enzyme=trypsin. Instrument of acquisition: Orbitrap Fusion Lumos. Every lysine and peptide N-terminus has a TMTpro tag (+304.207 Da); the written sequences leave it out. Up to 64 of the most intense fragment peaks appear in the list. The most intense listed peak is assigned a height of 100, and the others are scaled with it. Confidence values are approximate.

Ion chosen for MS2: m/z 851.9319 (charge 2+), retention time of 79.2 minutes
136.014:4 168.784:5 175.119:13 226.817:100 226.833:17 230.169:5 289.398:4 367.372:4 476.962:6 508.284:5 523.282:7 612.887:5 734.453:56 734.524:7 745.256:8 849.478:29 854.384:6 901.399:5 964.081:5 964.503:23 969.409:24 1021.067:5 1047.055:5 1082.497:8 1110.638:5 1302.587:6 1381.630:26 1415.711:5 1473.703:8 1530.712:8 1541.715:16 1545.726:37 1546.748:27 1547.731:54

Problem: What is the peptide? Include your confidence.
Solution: {"W[Dioxidation]TDDDLYGIIR": 0.90}

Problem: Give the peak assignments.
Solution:
734.45 → y6+
849.48 → y7+
969.41 → b5+
964.50 → y8+
175.12 → y1+
1082.50 → b6+
523.28 → b1+
854.38 → b4+
1302.59 → b8+

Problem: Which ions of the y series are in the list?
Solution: y1, y6, y7 and y8.

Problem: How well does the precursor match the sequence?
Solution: Error in ppm: -2.5 (calculated m/z 851.9340).

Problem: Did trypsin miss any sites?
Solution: No, none.